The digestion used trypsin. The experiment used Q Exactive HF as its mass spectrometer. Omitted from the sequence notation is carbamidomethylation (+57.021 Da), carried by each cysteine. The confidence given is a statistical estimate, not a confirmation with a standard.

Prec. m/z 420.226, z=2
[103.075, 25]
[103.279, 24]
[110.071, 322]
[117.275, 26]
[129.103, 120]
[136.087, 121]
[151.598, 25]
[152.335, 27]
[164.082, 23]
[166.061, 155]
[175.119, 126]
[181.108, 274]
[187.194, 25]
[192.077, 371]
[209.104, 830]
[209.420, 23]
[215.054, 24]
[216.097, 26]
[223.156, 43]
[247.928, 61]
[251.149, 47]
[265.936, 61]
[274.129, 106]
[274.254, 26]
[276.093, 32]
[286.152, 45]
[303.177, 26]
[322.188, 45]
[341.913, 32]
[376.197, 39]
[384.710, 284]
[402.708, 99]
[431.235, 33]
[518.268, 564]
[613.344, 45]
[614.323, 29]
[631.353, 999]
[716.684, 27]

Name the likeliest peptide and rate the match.
AHLSQQR (90%)

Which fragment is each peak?
175.119 -> y1, 303.177 -> y2, 431.235 -> y3, 518.268 -> y4, 631.353 -> y5, 384.710 -> y6^2, 209.104 -> b2, 322.188 -> b3, 286.152 -> y2-NH3, 613.344 -> y5-H2O, 614.323 -> y5-NH3, 376.197 -> y6-NH3^2, 181.108 -> a2, 216.097 -> SQ internal, 223.156 -> HL-CO internal, 251.149 -> HL internal, 110.071 -> imm(H)

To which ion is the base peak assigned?
The annotation at m/z 631.353 is y5, which stands for the last 5 residues (LSQQR), charge 1+.

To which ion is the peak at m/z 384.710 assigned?
mz=384.710; ion=y6^2; description=the last 6 residues (HLSQQR), charge 2+

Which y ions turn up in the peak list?
y1, y2, y3, y4, y5 and y6.

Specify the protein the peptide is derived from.
Nuclear receptor-interacting protein 2 (NRIP2, Q9BQI9), residues 77 to 83.